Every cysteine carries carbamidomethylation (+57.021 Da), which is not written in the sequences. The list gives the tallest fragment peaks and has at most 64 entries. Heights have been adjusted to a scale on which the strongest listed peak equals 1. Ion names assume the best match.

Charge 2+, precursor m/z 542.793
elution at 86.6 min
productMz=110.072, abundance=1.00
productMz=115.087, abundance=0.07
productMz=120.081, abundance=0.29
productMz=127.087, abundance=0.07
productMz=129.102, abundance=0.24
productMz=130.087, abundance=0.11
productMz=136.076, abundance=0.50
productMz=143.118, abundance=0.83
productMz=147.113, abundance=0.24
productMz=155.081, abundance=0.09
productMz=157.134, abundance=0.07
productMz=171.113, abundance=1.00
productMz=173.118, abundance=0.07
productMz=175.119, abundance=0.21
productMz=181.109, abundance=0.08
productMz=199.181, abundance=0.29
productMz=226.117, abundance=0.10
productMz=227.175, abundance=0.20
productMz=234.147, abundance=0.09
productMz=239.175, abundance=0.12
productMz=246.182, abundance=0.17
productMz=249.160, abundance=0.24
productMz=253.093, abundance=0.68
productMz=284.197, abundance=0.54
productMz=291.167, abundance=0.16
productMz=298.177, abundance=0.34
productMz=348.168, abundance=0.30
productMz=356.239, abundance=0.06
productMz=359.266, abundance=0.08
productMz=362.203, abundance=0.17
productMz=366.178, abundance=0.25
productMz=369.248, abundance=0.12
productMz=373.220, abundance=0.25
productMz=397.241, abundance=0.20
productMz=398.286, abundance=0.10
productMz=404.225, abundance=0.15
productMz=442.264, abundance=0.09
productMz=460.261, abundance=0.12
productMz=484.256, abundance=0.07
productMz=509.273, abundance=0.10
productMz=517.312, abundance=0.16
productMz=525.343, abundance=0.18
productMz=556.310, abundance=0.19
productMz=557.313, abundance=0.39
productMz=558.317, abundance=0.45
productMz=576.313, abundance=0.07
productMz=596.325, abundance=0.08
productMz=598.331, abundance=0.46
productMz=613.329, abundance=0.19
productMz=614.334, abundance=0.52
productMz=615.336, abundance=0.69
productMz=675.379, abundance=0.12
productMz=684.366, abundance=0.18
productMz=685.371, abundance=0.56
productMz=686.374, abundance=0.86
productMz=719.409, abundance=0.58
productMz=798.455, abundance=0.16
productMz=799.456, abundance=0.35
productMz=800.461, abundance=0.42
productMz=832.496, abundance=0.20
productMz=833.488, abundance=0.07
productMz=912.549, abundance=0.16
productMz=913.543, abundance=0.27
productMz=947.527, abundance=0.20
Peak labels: H immonium at 110.072 | F immonium at 120.081 | y1-H2O at 129.102 | y1-NH3 at 130.087 | y1 at 147.113 | y2 at 234.147 | b2 at 253.093 | y3 at 291.167 | b3-H2O at 348.168 | y4 at 362.203 | b3 at 366.178 | y5 at 509.273 | b5 at 576.313 | y7 at 719.409 | y8 at 832.496 | y9 at 947.527
Interpretation: HDIPLFAGSK [0.99]
Modifications: none
Chemical formula: C50H77N13O14
Calculated mass: 1083.5713 Da
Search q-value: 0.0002
Protein's organism: Gallus gallus
Termini: one end was not made by the enzyme

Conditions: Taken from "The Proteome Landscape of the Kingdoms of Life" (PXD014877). Sample conditions: organism: Gallus gallus; fraction: high-pH fraction 7. The proteins underwent trypsin digestion. Run on Q Exactive, fragmented with HCD.